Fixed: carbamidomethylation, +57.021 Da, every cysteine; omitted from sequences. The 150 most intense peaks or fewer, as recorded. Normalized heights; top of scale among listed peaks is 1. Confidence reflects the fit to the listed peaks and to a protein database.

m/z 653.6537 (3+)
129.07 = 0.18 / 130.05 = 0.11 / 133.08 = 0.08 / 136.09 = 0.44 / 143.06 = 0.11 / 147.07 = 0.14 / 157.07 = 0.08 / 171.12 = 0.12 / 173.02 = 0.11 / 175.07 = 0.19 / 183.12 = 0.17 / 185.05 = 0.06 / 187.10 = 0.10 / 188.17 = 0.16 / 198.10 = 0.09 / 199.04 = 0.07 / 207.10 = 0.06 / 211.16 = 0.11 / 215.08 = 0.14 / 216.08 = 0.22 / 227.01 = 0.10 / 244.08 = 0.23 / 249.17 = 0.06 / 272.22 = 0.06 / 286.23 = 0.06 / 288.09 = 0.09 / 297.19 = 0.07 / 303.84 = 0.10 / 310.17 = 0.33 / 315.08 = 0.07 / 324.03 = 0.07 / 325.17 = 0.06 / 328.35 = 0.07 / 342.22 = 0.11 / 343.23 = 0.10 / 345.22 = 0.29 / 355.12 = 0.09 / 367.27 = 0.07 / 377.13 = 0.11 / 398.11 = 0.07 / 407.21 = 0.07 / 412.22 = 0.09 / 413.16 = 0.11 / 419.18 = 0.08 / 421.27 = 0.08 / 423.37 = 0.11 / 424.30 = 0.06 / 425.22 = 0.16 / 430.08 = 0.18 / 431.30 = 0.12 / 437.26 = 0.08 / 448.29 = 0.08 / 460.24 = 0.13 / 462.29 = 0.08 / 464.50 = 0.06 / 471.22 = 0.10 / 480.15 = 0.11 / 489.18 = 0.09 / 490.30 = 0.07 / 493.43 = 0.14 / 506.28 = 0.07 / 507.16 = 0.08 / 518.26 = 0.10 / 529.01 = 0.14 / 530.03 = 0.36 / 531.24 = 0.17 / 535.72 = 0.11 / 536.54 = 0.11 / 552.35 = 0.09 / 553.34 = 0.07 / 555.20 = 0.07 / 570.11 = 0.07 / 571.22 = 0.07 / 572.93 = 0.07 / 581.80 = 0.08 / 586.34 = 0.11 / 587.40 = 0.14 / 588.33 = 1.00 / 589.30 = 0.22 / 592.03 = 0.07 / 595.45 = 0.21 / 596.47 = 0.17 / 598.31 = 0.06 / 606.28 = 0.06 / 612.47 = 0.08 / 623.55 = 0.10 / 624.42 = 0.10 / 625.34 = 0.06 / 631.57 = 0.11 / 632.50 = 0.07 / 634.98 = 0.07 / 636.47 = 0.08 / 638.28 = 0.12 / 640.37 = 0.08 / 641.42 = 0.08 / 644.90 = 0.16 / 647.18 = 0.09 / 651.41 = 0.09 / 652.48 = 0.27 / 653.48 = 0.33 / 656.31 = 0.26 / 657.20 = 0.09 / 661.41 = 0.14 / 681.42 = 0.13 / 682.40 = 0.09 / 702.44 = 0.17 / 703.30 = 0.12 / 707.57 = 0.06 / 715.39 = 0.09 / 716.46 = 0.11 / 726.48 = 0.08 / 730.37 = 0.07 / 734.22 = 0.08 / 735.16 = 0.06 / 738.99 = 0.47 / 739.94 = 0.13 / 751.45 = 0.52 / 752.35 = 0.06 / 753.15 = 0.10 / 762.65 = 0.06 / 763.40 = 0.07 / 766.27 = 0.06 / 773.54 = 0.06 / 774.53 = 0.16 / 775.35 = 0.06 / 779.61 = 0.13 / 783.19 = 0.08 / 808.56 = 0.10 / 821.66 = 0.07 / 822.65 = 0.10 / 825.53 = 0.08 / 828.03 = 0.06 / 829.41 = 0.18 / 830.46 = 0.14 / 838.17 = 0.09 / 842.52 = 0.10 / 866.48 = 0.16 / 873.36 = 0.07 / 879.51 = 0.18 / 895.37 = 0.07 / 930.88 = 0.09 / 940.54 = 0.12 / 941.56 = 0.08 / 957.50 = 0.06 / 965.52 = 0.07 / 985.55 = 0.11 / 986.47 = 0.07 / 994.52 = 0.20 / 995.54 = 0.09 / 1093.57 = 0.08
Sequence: NTVDPEPIVDQYGADAVR (confident)
PTMs: none
Matched intensity: 25%
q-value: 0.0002
Measured neutral mass: 1957.939 Da
Ions assigned:
ion	m/z
y1+ +R	175.07
y3+ +AV	345.22
y4+ +D	460.24
y6+ +GA	588.33
y7+ +Y	751.45
y8+ +Q	879.51
y9+ +D	994.52
y10+ +V	1093.57
b2+ +NT	216.08
b6+	656.31
b8+ +PI	866.48
b9+ +V	965.52
b2-H2O+	198.10
b3-H2O+	297.19
b4-H2O+	412.22
b4-NH3+	413.16
b6-H2O+	638.28
Y immonium	136.09
y6+ 13C	589.30
b6+ 13C	657.20
y7+ 13C	752.35
y9+ 13C	995.54

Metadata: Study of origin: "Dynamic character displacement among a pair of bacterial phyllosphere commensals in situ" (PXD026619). The study's record names Rhizobium sp. Leaf68 and Sphingomonas sp. Leaf257. The protease here was trypsin. Mass spectrometer: Orbitrap Fusion. Fragmentation method: HCD. Fragment masses are of low resolution, good to about 0.5 m/z.